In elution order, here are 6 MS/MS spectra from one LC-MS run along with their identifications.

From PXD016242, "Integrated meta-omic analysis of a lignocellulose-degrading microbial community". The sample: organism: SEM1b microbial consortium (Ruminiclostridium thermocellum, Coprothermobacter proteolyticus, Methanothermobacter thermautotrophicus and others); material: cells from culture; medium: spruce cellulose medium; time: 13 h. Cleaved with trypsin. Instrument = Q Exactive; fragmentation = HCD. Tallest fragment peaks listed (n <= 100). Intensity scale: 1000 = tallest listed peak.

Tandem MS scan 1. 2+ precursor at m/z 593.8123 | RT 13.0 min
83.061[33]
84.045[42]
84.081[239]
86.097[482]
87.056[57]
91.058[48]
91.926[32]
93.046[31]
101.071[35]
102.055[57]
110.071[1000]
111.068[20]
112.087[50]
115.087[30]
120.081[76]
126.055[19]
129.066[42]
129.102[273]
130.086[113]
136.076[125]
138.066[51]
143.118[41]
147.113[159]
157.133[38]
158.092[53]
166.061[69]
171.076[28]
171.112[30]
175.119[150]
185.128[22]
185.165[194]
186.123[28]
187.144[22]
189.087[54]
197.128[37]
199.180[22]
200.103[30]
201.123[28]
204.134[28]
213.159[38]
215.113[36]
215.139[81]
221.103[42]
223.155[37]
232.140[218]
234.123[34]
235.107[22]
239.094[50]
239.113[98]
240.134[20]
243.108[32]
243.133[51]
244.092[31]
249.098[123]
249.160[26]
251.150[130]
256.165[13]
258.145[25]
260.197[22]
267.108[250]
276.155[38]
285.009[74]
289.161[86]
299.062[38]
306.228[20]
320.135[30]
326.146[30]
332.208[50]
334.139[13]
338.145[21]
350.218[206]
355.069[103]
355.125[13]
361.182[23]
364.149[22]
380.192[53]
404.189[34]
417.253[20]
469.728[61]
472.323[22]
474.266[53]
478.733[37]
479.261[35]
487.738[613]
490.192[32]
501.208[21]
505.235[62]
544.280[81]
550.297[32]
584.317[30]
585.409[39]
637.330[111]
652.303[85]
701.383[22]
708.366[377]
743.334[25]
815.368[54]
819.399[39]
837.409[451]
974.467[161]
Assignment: VLHEAYLEGR (99%)
Elemental formula: C53H83N15O16; Calculated monoisotopic mass: 1185.6142 Da; Intensity explained: 66%; Measured neutral mass: 1185.610 Da
Assigned peaks:
84.05 → immonium E-H2O
86.10 → immonium L/I
102.06 → immonium E
110.07 → immonium H
112.09 → immonium R-NH3
136.08 → immonium Y
158.09 → y1-NH3
175.12 → y1
185.17 → a2
213.16 → b2
215.11 → y2-NH3
215.14 → internal LE-CO
223.16 → internal LH-CO
232.14 → y2
235.11 → internal AY
239.11 → internal HE-CO
243.13 → internal LE
249.10 → internal HE-H2O
251.15 → internal LH
267.11 → internal HE
320.14 → internal HEA-H2O
332.21 → b3-H2O
338.15 → internal HEA
350.22 → b3
361.18 → y3
364.15 → internal EAY
380.19 → internal LHE
474.27 → y4
478.73 → y8-H2O++
479.26 → b4
487.74 → y8++
501.21 → internal HEAY
544.28 → y9++
550.30 → b5
637.33 → y5
708.37 → y6
819.40 → y7-H2O
837.41 → y7
974.47 → y8

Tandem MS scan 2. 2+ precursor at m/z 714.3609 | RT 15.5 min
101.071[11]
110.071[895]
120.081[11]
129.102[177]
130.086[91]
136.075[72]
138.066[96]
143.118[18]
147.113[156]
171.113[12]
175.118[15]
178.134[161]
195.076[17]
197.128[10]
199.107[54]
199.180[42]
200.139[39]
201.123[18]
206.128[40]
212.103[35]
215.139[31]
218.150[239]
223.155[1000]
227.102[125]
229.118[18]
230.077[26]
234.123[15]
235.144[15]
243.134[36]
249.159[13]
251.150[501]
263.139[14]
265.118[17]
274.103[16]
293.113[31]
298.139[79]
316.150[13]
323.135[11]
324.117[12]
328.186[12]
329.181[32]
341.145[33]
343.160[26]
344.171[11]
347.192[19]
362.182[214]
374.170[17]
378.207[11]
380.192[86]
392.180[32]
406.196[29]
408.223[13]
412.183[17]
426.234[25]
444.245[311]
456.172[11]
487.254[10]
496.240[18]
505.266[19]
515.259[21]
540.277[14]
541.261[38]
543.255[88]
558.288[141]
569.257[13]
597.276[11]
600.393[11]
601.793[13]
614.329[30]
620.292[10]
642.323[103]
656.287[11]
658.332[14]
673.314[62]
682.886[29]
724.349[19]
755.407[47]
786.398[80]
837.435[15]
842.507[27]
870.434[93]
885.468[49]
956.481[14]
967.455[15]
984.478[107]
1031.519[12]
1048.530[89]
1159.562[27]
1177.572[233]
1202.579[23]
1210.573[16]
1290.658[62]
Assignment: HIEYVLDNPEAK (99%)
Elemental formula: C64H98N16O21; Calculated monoisotopic mass: 1426.7092 Da; Intensity explained: 88%; Measured neutral mass: 1426.707 Da
Assigned peaks:
110.07 → immonium H
129.10 → y1-H2O
130.09 → y1-NH3
136.08 → immonium Y
147.11 → y1
199.11 → internal PE-CO
200.14 → y2-H2O
201.12 → y2-NH3
212.10 → internal NP
215.14 → internal IE-CO
218.15 → y2
223.16 → a2
227.10 → internal PE
229.12 → internal LD
230.08 → internal DN
235.14 → internal YV-CO
243.13 → internal IE
251.15 → b2
263.14 → internal YV
265.12 → internal EY-CO
293.11 → internal EY
298.14 → internal PEA
323.14 → internal NPE-H2O
328.19 → internal VLD
329.18 → y3-H2O
341.15 → internal NPE
343.16 → internal LDN
347.19 → y3
362.18 → b3-H2O
374.17 → internal EYV-H2O
378.21 → b6++
380.19 → b3
392.18 → internal EYV
406.20 → internal IEY
412.18 → internal NPEA
426.23 → y4-H2O
444.25 → y4
456.17 → internal DNPE
505.27 → internal IEYV
515.26 → a4
540.28 → y5-H2O
543.26 → b4
558.29 → y5
597.28 → b10-NH3++
614.33 → a5
642.32 → b5
656.29 → y6-NH3
673.31 → y6
755.41 → b6
786.40 → y7
870.43 → b7
885.47 → y8
956.48 → a8
967.46 → b8-NH3
984.48 → b8
1048.53 → y9
1159.56 → y10-H2O
1177.57 → y10
1210.57 → b10
1290.66 → y11
Looks chimeric with: LIGNGHIVEDYAK, 2+, precursor 714.88. Ions: y4 496.24, y6 724.35, y7 837.44, y9 1031.52, y11 1202.58

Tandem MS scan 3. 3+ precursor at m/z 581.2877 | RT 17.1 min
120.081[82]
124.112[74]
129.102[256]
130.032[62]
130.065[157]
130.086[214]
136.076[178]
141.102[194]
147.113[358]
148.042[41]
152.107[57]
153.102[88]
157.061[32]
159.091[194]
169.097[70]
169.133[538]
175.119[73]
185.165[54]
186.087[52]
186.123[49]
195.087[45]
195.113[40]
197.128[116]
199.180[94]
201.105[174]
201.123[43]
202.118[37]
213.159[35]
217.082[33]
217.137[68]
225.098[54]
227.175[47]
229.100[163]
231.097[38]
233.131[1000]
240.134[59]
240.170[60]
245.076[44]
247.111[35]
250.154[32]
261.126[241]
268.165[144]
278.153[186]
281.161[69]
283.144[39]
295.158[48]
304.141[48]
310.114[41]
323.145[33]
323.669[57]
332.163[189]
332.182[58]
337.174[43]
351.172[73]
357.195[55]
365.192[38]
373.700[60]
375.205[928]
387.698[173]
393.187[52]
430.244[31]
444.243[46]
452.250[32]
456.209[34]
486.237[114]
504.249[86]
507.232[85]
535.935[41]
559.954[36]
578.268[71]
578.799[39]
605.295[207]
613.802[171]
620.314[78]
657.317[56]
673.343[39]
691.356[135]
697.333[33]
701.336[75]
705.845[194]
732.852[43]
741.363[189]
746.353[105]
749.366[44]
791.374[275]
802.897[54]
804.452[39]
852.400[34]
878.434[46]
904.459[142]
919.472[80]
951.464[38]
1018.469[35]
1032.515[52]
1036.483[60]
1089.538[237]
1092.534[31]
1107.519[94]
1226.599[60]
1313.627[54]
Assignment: M[Oxidation]IAPSHGQIWTEPMK (99%)
Elemental formula: C77H120N20O22S2; Calculated monoisotopic mass: 1740.8327 Da; Intensity explained: 63%; Measured neutral mass: 1740.841 Da
Assigned peaks:
129.10 → y1-H2O
130.09 → y1-NH3
141.10 → internal AP-CO
147.11 → y1
159.09 → immonium W
169.10 → internal AP
186.09 → internal GQ
195.09 → internal HG
197.13 → b2-CH4SO
201.11 → internal PM-CO
225.10 → internal SH
229.10 → internal PM
231.10 → internal TE
233.13 → a2
261.13 → b2
268.17 → b3-CH4SO
278.15 → y2
323.15 → internal HGQ
332.16 → b3
357.20 → y3-H2O
375.21 → y3
393.19 → internal APSH
452.25 → b5-CH4SO
486.24 → y4-H2O
504.25 → y4
507.23 → internal PSHGQ
559.95 → parent-CH4SO+++
605.30 → y5
613.80 → y10++
620.31 → internal PSHGQI
657.32 → y11++
697.33 → y12-NH3++
705.85 → y12++
732.85 → b13++
741.36 → y13++
791.37 → y6
904.46 → y7
951.46 → b9
1032.52 → y8
1089.54 → y9
1226.60 → y10
1313.63 → y11

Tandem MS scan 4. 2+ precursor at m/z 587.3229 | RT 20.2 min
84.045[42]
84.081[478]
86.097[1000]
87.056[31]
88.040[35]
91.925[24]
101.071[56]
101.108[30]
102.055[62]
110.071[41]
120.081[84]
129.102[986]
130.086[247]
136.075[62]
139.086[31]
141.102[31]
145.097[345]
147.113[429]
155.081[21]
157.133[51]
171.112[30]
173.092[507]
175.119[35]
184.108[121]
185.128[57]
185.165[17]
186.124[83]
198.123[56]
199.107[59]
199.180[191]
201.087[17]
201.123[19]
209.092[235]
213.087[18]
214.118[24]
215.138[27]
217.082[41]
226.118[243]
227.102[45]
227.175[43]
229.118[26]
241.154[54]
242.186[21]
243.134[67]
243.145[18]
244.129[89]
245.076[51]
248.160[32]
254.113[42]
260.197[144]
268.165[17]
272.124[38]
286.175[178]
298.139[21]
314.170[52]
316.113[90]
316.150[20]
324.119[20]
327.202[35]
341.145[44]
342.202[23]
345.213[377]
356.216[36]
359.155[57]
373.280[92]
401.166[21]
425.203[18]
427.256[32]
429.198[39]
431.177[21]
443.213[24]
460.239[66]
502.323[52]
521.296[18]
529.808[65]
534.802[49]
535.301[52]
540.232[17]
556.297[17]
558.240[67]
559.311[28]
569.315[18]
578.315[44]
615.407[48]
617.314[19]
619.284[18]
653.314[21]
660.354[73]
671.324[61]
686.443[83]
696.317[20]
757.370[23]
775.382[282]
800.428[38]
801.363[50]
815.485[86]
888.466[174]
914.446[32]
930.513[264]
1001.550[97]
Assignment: TALIDTVDPTK (99%)
Elemental formula: C51H88N12O19; Calculated monoisotopic mass: 1172.6289 Da; Intensity explained: 64%; Measured neutral mass: 1172.631 Da
Assigned peaks:
84.08 → immonium K-NH3
86.10 → immonium L/I
88.04 → immonium D
101.11 → immonium K
129.10 → y1-H2O
130.09 → y1-NH3
145.10 → a2
147.11 → y1
155.08 → b2-H2O
157.13 → internal AL-CO
171.11 → internal PT-CO
173.09 → b2
185.13 → internal AL
199.11 → internal PT
199.18 → internal LI-CO
201.12 → internal TV
213.09 → internal DP
217.08 → internal DT
227.18 → internal LI
229.12 → internal ID
248.16 → y2
268.17 → b3-H2O
286.18 → b3
298.14 → internal DTV-H2O
316.15 → internal DTV
327.20 → y3-H2O
342.20 → internal LID
345.21 → y3
431.18 → internal DTVD
443.21 → y4-NH3
460.24 → y4
559.31 → y5
578.32 → parent-H2O++
660.35 → y6
757.37 → y7-H2O
775.38 → y7
888.47 → y8
1001.55 → y9

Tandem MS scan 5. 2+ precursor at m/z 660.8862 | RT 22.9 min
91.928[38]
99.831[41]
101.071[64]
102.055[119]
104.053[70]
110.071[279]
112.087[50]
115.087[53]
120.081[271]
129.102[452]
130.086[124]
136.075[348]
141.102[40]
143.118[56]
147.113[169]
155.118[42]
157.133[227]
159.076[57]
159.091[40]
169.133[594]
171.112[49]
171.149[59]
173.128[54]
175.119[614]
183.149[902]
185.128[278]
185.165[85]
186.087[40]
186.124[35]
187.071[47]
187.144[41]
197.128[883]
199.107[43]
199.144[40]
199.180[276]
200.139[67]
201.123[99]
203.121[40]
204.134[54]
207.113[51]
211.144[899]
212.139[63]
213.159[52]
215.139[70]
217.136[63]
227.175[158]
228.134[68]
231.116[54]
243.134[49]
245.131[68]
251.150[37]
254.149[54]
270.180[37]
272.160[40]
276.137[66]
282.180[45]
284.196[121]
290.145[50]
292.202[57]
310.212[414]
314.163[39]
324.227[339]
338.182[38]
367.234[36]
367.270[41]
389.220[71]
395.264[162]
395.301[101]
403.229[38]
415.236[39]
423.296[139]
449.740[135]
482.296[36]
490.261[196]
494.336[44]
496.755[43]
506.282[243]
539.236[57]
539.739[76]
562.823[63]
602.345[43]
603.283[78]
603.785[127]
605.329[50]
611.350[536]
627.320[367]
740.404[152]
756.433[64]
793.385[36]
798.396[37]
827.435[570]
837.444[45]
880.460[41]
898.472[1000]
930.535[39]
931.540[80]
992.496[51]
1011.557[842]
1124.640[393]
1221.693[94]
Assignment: VPIIASLHSLDR (99%)
Elemental formula: C59H101N17O17; Calculated monoisotopic mass: 1319.7561 Da; Intensity explained: 73%; Measured neutral mass: 1319.758 Da
Assigned peaks:
110.07 → immonium H
112.09 → immonium R-NH3
157.13 → internal IA-CO
159.08 → internal AS
169.13 → a2
173.13 → internal SL-CO
175.12 → y1
183.15 → internal PI-CO
185.13 → internal IA
197.13 → b2
199.18 → internal II-CO
201.12 → internal SL
211.14 → internal PI
227.18 → internal II
251.15 → internal LH
254.15 → internal IAS-H2O
272.16 → internal IAS
290.15 → y2
292.20 → b3-H2O
310.21 → b3
324.23 → internal PII
338.18 → internal SLH
395.26 → internal PIIA
395.30 → a4
403.23 → y3
423.30 → b4
449.74 → y8++
482.30 → internal PIIAS
490.26 → y4
494.34 → b5
506.28 → y9++
562.82 → y10++
602.35 → y11-H2O++
611.35 → y11++
627.32 → y5
740.40 → y6
827.44 → y7
880.46 → y8-H2O
898.47 → y8
1011.56 → y9
1124.64 → y10
1221.69 → y11

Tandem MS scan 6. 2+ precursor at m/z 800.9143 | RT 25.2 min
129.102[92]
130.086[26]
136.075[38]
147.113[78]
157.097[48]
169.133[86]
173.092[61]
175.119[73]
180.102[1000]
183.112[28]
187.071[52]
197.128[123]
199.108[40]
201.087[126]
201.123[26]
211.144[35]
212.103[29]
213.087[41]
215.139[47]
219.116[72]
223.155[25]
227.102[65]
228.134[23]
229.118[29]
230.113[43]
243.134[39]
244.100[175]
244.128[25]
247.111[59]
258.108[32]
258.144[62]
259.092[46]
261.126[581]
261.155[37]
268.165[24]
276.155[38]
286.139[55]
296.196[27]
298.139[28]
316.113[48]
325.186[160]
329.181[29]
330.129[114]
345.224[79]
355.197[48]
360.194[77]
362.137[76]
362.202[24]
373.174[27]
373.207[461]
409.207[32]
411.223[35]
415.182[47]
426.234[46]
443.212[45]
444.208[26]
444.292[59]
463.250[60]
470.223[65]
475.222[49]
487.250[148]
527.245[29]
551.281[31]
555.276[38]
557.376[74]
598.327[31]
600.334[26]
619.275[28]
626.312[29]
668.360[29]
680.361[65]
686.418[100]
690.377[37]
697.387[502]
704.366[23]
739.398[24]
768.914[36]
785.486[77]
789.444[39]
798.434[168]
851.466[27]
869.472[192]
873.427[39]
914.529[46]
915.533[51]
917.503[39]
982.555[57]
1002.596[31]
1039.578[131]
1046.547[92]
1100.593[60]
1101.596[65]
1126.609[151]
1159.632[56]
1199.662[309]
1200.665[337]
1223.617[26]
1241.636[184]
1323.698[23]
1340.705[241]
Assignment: LM[Oxidation]VDSGLATPLNPEK (99%)
Elemental formula: C69H117N17O24S; Calculated monoisotopic mass: 1599.8178 Da; Intensity explained: 48%; Measured neutral mass: 1599.814 Da
Assigned peaks:
129.10 → y1-H2O
130.09 → y1-NH3
147.11 → y1
197.13 → b2-CH4SO
258.14 → y2-H2O
261.13 → b2
276.16 → y2
296.20 → b3-CH4SO
325.19 → internal PLN
329.18 → internal SGLA
355.20 → y3-H2O
360.19 → b3
362.14 → internal M[Oxidation]VD
373.17 → internal DSGL
373.21 → y3
411.22 → b4-CH4SO
426.23 → y8-H2O++
470.22 → y4-NH3
475.22 → b4
487.25 → y4
551.28 → internal PLNPE
555.28 → b6-CH4SO
600.33 → y5
619.28 → b6
668.36 → b7-CH4SO
680.36 → y6-NH3
697.39 → y6
739.40 → b8-CH4SO
768.91 → parent-CH4SO++
798.43 → y7
851.47 → y8-H2O
869.47 → y8
982.56 → y9
1039.58 → y10
1126.61 → y11
1223.62 → y12-H2O
1241.64 → y12
1340.71 → y13